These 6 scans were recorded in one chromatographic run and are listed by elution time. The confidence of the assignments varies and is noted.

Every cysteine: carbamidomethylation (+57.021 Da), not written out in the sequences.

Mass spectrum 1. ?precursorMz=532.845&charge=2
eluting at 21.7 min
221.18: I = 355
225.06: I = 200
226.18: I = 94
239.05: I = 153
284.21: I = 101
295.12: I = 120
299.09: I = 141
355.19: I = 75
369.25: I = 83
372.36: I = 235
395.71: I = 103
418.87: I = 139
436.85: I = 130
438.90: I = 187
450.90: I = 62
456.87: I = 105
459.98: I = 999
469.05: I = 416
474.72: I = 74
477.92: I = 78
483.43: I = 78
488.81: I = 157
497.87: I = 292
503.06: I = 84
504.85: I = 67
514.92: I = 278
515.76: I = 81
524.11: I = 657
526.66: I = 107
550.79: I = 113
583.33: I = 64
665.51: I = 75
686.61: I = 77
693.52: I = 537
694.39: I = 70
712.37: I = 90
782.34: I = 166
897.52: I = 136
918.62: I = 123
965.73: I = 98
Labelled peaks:
y3 372.36
y9 965.73
b7 693.52
b9 918.62
b9(2+) 459.98
y3-NH3 355.19
b4-NH3 369.25
b9-H2O(2+) 450.90
a7 665.51
p-H2O(2+) 524.11
b7+i 694.39
Ranking:
* VSAKPLPPKK [30%]

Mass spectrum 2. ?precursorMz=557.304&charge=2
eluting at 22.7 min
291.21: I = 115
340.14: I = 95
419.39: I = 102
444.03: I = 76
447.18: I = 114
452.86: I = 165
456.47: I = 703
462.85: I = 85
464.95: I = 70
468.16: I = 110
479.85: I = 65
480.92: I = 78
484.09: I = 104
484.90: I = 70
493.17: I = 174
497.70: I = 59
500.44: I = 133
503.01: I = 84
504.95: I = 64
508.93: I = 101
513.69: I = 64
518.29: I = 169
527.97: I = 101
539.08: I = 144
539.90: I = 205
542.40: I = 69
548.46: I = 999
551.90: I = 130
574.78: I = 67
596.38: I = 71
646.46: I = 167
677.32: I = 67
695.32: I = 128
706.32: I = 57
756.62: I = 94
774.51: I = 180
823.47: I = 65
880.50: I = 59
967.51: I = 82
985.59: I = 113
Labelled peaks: none made
Ranking: unassigned

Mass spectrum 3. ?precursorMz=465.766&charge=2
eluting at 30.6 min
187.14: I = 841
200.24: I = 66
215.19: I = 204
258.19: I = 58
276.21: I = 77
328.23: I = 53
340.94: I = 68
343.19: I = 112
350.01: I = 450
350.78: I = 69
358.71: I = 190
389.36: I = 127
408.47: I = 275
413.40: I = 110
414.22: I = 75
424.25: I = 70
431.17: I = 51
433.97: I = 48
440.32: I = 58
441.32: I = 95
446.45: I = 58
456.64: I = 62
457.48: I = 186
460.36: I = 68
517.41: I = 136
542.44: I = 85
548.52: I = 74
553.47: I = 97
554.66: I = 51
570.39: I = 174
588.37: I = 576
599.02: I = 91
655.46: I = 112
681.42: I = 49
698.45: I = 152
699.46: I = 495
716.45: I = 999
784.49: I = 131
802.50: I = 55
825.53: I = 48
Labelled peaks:
y2 276.21
y3 389.36
y4 517.41
y5 588.37
y6 716.45
y6(2+) 358.71
y7(2+) 408.47
b2 215.19
b3 343.19
b4 414.22
b5 542.44
b6 655.46
b6(2+) 328.23
b7 784.49
y2-H2O 258.19
y5-H2O 570.39
y6-H2O 698.45
y6-NH3 699.46
y6-H2O(2+) 350.01
a2 187.14
Ranking:
* DVQAKIEK [95%]
Protein match: Transgelin (TAGLN, A0ABM5EQP8) | Organism: Pogona vitticeps

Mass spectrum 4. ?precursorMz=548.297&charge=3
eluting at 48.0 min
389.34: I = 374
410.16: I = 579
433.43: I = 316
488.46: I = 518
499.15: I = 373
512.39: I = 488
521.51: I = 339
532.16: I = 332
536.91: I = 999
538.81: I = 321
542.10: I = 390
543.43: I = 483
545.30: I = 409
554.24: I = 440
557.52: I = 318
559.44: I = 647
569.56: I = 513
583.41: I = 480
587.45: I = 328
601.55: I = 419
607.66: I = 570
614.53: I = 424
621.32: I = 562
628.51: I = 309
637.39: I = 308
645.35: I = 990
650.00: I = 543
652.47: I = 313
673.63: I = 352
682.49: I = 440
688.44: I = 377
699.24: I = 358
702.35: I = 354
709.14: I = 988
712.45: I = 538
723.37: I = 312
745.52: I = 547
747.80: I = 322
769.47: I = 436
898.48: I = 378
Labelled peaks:
y3 389.34
y4 488.46
y5 559.44
y6 688.44
y7 745.52
b4 512.39
b5 583.41
b6 712.45
b7 769.47
b8 898.48
Ranking:
* RIEIAEGEGEAVLTR [99%]
Protein match: A.superbus venom factor 1-like (LOC110070845, A0ABM5FQJ0) | Organism: Pogona vitticeps

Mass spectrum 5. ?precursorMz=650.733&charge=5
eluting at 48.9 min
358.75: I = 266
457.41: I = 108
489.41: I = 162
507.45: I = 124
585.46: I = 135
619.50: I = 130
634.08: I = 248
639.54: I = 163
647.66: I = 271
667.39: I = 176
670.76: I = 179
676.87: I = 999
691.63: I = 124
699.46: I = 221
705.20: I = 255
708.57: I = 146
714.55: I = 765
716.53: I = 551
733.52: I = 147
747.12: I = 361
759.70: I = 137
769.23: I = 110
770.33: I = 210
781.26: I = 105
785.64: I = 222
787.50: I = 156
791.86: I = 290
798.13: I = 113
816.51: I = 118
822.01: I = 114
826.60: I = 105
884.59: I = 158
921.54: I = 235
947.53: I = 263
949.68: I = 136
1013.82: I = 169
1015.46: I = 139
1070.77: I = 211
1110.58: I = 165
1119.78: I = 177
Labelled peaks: none made
Ranking: no peptide assigned

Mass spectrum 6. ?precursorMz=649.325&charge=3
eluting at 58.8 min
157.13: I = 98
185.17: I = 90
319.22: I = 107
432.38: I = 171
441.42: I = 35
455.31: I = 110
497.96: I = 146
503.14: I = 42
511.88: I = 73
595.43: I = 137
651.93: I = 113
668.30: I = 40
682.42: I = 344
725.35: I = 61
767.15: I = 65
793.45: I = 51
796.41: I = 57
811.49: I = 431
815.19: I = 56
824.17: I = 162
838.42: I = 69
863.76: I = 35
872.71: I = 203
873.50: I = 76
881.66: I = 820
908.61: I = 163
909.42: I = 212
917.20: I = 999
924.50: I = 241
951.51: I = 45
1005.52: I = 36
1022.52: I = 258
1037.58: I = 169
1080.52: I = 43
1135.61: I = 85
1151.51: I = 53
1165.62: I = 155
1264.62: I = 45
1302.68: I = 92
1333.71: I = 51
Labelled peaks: none made
Ranking: none found

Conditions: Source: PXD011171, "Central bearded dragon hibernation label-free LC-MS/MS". The sample comes from Pogona vitticeps. Tissue homogenized in RIPA buffer with protease inhibitors, trypsin digestion, nanoLC C18 60 min gradient, Orbitrap Fusion Lumos positive DDA, HCD with ion-trap MS2, label-free quantification, Mascot search. Digestion: trypsin. The instrument was Orbitrap Fusion Lumos. MS2 resolution: low (0.5 m/z tolerance).